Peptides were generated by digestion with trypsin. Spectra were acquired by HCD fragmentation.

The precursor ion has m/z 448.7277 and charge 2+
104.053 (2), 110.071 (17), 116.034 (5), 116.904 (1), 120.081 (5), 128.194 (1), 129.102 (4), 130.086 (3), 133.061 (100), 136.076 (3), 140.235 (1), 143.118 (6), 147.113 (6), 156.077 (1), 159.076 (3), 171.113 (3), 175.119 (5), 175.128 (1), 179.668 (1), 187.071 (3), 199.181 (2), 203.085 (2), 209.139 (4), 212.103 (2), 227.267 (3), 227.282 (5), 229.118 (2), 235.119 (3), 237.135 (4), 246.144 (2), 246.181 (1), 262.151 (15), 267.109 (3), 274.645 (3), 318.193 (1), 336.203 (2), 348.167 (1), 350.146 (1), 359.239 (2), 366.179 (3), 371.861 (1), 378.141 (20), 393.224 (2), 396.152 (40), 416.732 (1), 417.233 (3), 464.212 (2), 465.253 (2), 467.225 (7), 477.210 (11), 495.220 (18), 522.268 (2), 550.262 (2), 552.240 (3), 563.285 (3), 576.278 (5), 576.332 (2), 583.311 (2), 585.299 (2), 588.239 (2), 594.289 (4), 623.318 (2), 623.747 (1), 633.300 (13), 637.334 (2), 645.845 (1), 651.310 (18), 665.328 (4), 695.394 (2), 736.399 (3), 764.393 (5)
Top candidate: EEHVVGLN
Match confidence: 0.98
Molecular formula: C38H61N11O14 | Monoisotopic mass: 895.4399 Da | Error: +1.0 ppm | Intensity explained: 72% | Cleavages seen: 5 of 7 | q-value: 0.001 | Residues the ladder does not order: E1-H3
Peaks accounted for:
imm H 110.071
y1-NH3 116.034
y1 133.061
int GL-CO 143.118
int GL 171.113
int HV-CO 209.139
y2-NH3 229.118
int HV 237.135
y2 246.144
int EH 267.109
int HVV 336.203
int EHV-H2O 348.167
int EHV 366.179
b3-H2O 378.141
int HVVG 393.224
b3 396.152
a4 467.225
b4-H2O 477.210
b4 495.220
b5-H2O 576.278
b5 594.289
a6 623.318
b6-H2O 633.300
b6 651.310
a7 736.399
b7 764.393